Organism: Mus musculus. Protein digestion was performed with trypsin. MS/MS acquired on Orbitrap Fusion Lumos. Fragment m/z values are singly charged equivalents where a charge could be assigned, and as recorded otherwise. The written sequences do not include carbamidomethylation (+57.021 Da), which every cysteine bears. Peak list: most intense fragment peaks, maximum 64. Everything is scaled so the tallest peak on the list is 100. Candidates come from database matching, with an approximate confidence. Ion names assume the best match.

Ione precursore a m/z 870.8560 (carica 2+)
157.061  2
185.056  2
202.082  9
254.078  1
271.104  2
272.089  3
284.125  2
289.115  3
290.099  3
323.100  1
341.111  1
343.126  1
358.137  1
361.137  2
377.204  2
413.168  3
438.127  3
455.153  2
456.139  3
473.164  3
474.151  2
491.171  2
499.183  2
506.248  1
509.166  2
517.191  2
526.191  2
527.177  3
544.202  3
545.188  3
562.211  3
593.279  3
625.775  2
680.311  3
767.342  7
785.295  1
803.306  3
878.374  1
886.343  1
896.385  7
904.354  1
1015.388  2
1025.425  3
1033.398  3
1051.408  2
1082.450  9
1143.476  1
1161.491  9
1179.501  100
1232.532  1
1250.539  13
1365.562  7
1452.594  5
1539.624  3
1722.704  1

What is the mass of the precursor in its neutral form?
1739.697 Da, found by subtracting 1.00728 from the m/z and multiplying the difference by 2.

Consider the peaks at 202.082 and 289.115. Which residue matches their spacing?
Spacing 87.033 -> serine (S), residue mass 87.032.

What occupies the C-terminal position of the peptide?
Lysine, i.e. K.

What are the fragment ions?
377.204 y3, 506.248 y4, 593.279 y5, 680.311 y6, 767.342 y7, 896.385 y8, 1025.425 y9, 1082.450 y10, 1179.501 y11, 1250.539 y12, 625.775 y12++, 1365.562 y13, 1452.594 y14, 1539.624 y15, 202.082 b2, 289.115 b3, 491.171 b5, 562.211 b6, 878.374 y8-H2O, 1161.491 y11-H2O, 1232.532 y12-H2O, 185.056 b2-NH3, 271.104 b3-H2O, 272.089 b3-NH3, 358.137 b4-H2O, 473.164 b5-H2O, 474.151 b5-NH3, 544.202 b6-H2O, 545.188 b6-NH3, 284.125 int(DAP), 290.099 int(SSD), 361.137 int(SSDA), 413.168 int(PGEE)

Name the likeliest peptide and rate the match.
SNSSDAPGEESSSETEK - 99%

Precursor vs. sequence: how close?
The m/z should be 870.8558 in theory, so the error is +0.3 ppm.

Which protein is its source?
Nucleolar RNA helicase 2 (Ddx21, Q9JIK5), residues 233 to 249.

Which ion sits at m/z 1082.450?
Peak m/z 1082.450 -> y10: the last 10 residues (GEESSSETEK), charge 1+.